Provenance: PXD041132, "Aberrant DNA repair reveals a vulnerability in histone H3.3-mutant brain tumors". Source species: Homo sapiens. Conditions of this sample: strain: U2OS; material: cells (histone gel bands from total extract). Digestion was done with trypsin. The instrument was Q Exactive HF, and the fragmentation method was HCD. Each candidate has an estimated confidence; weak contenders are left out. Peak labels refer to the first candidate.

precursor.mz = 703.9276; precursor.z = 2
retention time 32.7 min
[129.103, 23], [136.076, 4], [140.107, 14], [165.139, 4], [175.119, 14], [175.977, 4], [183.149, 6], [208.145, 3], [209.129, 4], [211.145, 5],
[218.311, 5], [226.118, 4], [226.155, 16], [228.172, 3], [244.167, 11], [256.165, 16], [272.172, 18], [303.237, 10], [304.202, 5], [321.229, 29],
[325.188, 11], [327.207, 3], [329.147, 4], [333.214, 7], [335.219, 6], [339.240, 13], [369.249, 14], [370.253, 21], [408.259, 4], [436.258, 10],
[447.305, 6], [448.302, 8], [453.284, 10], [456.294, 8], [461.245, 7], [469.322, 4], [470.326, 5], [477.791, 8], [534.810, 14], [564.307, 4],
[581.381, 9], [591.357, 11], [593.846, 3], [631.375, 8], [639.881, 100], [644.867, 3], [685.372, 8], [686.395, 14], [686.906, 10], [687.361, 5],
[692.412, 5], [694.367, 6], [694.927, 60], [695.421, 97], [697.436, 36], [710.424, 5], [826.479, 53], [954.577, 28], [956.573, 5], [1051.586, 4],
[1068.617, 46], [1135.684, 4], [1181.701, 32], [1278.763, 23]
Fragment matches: 639.88 y10^2 | 695.42 precursor-17^2 | 694.93 precursor-18^2 | 826.48 y6 | 1068.62 y8 | 697.44 y5 | 1181.70 y9 | 321.23 b3-18 | 954.58 y7 | 1278.76 y10 | 272.17 y2 | 226.16 b2 | 369.25 internal K(+56.03)K(+56.03) | 175.12 y1 | 534.81 y8^2 | 339.24 b3 | 591.36 y9^2 | 325.19 internal PLN | 436.26 b4-17 | 453.28 b4 | 581.38 b5 | 456.29 y3 | 477.79 y7^2 | 631.38 y10-17^2 | 183.15 internal PL-28 | 211.15 internal PL | 692.41 b6-18 | 710.42 b6 | 1051.59 y8-17 | 209.13 b2-17 | 1135.68 b9 | 208.15 b2-18
Sequence: KPLNKEGK(+56.03)K(+56.03)PR
Match probability: 0.90
Mods: propionylation on K8 and propionylation on K9
Formula: C63H111N19O17
Calculated monoisotopic mass: 1405.8405 Da
Precursor mass error: +0.1 ppm
Share of listed intensity explained: 75%
Bond coverage: 9 of 10
Observed mass: 1405.841 Da
Order taken from the database: G7-K8